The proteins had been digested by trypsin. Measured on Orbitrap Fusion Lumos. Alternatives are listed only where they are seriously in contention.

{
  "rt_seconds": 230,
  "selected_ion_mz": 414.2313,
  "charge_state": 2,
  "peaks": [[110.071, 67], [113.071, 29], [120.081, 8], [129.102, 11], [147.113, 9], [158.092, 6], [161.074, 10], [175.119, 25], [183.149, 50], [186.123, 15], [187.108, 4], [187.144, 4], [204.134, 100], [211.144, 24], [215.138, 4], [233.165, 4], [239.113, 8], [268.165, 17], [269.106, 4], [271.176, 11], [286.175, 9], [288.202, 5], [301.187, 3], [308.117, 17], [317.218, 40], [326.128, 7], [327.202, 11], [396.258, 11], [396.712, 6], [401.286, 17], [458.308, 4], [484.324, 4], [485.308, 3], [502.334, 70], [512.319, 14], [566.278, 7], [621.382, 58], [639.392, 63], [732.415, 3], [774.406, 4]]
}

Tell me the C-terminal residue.
Arginine, symbol R.

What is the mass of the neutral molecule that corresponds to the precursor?
Neutral mass = 2 × (m/z − 1.00728) = 826.448 Da.

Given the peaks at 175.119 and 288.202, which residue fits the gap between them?
The spacing comes out at 113.083. That corresponds to leucine or isoleucine (L/I), residue mass 113.084.

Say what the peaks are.
110.071 = imm H | 158.092 = y1-NH3 | 161.074 = a2 | 175.119 = y1 | 187.144 = internal-TI-CO | 215.138 = internal-TI | 239.113 = internal-HT | 269.106 = internal-MH | 271.176 = y2-NH3 | 288.202 = y2 | 308.117 = b3-H2O | 326.128 = b3 | 401.286 = y3 | 484.324 = y4-H2O | 485.308 = y4-NH3 | 502.334 = y4 | 621.382 = y5-H2O | 639.392 = y5

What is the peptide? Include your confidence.
GMHTIIR (prob. 99%)

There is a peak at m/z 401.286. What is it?
The peak at m/z 401.286 is assigned to y3, which represents the last 3 residues (IIR), charge 1+.